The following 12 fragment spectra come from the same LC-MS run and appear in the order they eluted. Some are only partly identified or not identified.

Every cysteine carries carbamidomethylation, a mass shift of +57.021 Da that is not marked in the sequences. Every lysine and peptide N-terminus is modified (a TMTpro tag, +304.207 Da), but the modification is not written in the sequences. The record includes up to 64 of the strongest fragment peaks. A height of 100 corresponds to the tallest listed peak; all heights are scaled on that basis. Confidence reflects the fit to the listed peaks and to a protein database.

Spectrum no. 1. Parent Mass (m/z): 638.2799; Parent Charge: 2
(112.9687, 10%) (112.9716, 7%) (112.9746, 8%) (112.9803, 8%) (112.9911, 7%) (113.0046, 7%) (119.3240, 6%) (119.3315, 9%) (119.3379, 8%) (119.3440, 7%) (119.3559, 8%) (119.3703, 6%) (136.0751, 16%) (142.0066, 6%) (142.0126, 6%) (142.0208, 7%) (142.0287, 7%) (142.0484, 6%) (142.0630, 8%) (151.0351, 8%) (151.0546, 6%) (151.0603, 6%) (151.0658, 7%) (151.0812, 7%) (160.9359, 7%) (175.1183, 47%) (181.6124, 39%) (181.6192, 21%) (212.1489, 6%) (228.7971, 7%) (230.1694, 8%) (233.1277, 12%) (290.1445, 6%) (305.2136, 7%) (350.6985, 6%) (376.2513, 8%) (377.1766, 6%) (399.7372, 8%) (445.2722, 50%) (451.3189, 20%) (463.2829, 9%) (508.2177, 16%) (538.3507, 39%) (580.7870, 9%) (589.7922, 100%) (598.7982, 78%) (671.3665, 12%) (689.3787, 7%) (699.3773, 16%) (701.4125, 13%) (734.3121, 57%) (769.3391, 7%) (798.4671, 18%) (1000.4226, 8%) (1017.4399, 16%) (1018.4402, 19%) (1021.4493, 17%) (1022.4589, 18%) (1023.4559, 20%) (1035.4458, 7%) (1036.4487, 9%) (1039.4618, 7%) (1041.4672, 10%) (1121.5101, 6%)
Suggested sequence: no peptide assigned

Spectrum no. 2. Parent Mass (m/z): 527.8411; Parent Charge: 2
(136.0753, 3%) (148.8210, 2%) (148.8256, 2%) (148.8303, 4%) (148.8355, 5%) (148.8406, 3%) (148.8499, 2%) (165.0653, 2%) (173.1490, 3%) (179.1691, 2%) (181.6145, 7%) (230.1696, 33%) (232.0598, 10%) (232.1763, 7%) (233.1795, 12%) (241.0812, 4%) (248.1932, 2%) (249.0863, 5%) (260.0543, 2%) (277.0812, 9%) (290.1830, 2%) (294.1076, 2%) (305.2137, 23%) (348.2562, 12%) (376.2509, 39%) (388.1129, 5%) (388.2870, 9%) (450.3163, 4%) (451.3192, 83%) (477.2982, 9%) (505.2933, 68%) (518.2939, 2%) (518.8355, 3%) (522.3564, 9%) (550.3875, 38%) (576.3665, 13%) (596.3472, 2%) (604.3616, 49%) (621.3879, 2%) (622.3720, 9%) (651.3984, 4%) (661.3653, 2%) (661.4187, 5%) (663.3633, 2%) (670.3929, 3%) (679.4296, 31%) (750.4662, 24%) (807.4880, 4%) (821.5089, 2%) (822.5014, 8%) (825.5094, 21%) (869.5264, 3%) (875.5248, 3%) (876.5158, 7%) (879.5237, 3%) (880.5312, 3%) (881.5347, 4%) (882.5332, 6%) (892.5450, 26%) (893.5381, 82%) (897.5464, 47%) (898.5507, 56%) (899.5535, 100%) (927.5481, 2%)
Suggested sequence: not identified

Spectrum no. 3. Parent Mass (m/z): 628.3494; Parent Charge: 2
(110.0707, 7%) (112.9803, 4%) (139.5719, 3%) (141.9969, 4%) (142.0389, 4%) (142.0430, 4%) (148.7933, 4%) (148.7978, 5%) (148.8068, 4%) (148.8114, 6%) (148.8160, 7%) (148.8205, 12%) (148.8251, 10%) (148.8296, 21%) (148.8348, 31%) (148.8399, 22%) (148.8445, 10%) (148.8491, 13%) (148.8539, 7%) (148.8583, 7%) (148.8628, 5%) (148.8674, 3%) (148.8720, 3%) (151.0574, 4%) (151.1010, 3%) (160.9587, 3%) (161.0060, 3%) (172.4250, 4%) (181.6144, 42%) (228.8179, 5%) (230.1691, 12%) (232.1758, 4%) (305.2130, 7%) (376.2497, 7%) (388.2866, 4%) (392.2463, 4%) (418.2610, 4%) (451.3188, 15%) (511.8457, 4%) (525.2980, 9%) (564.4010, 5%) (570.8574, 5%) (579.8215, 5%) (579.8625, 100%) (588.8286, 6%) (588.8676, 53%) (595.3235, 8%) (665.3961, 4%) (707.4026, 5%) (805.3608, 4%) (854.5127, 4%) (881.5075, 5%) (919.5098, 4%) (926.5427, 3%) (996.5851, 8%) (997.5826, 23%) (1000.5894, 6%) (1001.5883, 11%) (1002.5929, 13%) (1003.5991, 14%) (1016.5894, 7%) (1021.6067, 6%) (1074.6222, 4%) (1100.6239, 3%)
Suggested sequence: no reliable match

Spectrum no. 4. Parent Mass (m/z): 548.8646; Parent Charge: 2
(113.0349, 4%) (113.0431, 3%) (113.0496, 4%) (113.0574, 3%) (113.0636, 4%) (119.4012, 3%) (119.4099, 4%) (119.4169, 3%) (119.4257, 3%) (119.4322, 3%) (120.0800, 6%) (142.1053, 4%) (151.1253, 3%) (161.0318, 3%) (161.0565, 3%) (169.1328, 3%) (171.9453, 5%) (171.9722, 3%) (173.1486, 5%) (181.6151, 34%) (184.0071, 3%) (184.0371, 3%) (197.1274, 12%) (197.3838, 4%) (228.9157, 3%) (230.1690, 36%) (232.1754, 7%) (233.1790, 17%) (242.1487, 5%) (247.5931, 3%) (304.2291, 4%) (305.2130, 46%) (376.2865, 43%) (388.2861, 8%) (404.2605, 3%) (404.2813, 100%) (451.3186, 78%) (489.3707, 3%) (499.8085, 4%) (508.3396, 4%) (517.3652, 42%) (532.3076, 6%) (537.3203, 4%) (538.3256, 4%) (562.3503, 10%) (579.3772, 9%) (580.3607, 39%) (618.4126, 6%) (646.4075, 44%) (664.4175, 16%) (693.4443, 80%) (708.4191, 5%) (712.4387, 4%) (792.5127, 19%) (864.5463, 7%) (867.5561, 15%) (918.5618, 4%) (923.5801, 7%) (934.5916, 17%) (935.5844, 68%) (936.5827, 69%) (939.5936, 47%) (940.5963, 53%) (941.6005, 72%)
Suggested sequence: none found

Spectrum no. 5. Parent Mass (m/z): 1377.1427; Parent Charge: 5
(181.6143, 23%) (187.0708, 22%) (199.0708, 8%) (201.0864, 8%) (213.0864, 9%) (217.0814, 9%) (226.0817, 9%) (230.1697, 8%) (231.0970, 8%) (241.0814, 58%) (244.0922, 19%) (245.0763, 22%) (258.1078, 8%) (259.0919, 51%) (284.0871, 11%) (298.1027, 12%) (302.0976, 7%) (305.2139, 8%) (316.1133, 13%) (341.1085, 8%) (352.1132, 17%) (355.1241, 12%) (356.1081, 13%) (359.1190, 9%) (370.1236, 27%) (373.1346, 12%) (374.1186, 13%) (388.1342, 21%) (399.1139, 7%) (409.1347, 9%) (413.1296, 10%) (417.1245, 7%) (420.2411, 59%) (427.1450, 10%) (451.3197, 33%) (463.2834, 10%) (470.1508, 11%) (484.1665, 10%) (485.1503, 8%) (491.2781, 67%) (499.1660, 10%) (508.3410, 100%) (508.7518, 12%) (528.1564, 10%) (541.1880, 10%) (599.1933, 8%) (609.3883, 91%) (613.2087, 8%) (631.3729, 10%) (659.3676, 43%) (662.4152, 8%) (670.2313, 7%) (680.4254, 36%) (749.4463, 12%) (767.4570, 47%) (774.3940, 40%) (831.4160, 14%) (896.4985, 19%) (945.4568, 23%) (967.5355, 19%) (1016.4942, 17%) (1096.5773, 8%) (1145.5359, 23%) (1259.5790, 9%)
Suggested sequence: unknown

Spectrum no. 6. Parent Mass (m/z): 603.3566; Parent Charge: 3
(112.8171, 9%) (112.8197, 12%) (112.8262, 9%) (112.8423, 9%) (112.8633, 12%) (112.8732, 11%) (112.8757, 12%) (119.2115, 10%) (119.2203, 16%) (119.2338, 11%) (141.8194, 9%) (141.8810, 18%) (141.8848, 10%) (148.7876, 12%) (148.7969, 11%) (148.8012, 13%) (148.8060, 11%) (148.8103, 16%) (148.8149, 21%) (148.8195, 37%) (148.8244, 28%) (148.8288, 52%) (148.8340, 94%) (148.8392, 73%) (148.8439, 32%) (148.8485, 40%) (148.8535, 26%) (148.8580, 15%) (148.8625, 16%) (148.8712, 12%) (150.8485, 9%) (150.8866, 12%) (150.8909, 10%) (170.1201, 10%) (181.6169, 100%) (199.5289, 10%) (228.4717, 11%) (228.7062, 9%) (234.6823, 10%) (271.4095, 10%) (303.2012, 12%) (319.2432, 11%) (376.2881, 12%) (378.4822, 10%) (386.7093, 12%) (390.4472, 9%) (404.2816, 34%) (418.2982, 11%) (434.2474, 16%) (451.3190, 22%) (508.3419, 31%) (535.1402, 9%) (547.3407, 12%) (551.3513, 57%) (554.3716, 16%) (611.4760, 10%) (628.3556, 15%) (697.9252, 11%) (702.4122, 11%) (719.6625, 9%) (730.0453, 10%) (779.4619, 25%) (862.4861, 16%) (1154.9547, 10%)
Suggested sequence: no confident match

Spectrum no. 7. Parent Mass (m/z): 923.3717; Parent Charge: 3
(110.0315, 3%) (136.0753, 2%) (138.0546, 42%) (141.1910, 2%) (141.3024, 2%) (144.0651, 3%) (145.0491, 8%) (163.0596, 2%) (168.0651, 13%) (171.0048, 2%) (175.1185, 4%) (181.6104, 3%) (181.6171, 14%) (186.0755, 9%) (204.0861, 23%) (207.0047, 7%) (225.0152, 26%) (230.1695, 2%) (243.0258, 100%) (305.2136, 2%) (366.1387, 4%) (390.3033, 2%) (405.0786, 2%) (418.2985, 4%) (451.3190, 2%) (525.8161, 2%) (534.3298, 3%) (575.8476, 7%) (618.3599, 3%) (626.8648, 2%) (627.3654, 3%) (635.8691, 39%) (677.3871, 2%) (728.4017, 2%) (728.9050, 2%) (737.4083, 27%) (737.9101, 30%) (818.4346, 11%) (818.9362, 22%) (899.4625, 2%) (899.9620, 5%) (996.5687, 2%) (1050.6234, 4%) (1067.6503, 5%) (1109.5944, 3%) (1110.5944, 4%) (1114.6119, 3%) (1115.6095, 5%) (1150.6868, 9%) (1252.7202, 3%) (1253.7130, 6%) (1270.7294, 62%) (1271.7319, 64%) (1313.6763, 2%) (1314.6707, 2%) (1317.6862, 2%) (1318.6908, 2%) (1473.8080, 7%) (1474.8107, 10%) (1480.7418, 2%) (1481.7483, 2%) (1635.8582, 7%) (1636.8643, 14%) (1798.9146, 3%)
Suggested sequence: unknown

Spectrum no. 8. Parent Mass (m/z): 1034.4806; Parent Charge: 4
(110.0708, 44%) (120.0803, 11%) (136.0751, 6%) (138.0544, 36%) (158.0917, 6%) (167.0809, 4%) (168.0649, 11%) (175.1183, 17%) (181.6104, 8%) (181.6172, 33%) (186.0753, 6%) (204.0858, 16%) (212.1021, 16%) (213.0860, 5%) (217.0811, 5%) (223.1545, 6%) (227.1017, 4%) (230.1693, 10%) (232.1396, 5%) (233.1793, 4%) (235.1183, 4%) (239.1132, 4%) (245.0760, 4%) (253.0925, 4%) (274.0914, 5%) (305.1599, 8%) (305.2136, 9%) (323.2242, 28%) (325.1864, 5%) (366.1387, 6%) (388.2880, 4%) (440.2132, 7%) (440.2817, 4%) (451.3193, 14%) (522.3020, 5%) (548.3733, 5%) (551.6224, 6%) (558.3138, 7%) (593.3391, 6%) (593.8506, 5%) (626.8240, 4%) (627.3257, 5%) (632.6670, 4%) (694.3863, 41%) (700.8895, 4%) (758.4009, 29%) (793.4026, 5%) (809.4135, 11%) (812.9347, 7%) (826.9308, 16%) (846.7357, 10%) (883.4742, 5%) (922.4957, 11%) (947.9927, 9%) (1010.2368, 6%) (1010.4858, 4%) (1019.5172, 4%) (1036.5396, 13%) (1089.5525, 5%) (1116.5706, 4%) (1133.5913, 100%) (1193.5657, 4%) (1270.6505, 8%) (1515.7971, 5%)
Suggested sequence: none found

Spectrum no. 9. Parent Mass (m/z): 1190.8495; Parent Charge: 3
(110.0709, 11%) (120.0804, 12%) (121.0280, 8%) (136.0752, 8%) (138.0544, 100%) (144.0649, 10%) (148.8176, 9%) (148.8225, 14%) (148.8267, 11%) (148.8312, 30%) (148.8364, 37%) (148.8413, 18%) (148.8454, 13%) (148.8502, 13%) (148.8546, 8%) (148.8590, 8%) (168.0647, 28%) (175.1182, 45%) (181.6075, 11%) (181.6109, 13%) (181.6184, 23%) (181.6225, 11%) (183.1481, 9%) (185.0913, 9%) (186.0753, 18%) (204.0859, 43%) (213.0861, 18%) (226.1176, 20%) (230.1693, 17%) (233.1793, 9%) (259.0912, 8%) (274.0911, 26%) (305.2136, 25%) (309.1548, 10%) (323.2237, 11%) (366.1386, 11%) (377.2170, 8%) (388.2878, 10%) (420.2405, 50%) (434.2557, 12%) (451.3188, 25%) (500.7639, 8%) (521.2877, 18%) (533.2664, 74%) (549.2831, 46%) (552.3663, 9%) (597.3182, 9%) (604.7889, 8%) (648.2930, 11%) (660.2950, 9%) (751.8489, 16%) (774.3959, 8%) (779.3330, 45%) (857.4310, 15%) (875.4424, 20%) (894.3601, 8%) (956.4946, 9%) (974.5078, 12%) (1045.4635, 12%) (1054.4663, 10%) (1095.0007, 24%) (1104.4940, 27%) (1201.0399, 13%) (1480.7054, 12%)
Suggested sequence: unassigned

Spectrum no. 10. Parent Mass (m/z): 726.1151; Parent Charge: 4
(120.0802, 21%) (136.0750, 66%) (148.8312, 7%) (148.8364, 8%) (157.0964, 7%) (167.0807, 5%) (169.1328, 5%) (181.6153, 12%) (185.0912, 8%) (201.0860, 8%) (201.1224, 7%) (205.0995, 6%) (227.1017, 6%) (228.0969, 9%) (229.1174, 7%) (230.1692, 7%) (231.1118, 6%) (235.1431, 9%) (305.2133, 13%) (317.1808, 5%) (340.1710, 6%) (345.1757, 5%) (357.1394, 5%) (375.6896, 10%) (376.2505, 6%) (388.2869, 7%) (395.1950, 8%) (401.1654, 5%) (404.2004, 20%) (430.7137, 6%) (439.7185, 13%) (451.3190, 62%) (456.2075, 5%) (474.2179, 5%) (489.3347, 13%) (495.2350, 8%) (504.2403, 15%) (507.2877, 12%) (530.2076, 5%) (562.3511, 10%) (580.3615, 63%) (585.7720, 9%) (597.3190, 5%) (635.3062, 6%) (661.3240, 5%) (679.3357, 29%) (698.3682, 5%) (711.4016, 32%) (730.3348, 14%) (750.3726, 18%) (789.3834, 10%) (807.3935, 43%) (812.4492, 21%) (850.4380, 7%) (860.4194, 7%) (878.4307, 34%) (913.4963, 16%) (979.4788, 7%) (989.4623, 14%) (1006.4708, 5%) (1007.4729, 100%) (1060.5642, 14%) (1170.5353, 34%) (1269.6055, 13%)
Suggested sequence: not identified

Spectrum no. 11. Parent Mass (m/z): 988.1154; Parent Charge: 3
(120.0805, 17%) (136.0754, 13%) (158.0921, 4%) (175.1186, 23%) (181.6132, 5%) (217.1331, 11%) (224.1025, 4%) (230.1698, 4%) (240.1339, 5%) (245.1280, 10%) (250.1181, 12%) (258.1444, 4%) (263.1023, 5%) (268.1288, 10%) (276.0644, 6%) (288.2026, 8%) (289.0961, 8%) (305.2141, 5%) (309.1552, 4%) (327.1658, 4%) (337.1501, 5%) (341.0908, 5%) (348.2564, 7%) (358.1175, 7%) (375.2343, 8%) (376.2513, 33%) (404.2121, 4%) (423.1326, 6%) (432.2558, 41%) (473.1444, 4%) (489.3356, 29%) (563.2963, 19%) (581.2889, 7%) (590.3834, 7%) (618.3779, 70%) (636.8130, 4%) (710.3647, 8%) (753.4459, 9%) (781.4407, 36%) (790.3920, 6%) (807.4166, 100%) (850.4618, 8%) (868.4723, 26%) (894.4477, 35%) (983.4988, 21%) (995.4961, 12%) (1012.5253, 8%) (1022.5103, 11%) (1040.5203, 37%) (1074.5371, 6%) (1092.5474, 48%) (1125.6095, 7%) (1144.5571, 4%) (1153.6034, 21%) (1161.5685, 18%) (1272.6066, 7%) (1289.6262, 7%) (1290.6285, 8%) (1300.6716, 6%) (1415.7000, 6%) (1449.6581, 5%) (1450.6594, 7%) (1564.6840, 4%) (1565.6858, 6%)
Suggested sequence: unidentified

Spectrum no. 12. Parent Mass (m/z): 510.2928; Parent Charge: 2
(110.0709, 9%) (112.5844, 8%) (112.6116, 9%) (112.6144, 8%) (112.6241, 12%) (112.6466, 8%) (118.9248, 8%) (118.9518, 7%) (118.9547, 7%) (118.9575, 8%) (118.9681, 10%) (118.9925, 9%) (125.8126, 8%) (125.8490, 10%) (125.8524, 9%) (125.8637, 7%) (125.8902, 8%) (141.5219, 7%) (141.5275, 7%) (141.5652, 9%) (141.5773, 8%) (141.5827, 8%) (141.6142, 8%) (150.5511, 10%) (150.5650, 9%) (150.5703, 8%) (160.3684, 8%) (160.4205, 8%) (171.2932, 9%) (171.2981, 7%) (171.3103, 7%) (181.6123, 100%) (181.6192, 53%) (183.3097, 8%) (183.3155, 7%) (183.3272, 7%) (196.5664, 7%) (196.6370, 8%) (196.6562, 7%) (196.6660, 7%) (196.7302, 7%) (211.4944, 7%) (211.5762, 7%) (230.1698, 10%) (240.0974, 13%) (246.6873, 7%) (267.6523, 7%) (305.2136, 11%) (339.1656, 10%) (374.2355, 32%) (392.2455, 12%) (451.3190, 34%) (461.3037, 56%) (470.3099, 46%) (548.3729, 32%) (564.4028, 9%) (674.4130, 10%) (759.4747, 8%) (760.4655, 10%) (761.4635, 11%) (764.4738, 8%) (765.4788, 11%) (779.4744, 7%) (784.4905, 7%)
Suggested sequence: none found

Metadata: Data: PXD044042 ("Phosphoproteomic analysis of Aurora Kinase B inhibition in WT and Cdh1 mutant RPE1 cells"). Taxonomy: Homo sapiens. Recorded for this sample: strain: RPE1; material: cells; tmt mix: wild type and Cdh1 mutant, barasertib and untreated. The peptides result from digestion with trypsin. Fragmentation was carried out by HCD, with Orbitrap Eclipse as the instrument.